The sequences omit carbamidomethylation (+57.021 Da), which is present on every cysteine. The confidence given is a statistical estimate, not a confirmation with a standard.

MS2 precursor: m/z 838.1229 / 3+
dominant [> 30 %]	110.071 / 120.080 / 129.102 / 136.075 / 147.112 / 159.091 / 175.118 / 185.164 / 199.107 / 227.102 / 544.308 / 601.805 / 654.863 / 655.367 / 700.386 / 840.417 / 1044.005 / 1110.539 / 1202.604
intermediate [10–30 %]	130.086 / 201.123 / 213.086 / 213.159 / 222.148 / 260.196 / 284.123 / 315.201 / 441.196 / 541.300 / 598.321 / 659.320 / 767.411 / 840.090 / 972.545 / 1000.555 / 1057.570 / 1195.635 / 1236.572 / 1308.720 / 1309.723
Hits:
1. LVQNNCLTRPNIYLIPDIDLK | 0.90
Theoretical neutral mass: 2511.3519 Da
Error: -2.0 ppm
Explained intensity: 26%
Cleavages seen: 4 of 20
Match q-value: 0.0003
Protein match: SWI/SNF complex subunit SMARCC1 (SMARCC1, Q92922)
Cleavage: one end was not made by the enzyme
Peak labels:
129.102  y1-H2O
130.086  y1-NH3
136.075  imm(Y)
147.112  y1
185.164  a2
213.159  b2
260.196  y2
441.196  internal PDID
700.386  y6

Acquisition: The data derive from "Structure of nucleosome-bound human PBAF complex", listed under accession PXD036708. Derived from Homo sapiens. Conditions of this sample: strain: Expi293F; material: purified recombinant PBAF complex bound to acetylated nucleosome; treatment: DSS cross-linking with ADP-BeF3. Enzyme used for proteolysis: trypsin. Recorded with HCD fragmentation (instrument: Q Exactive).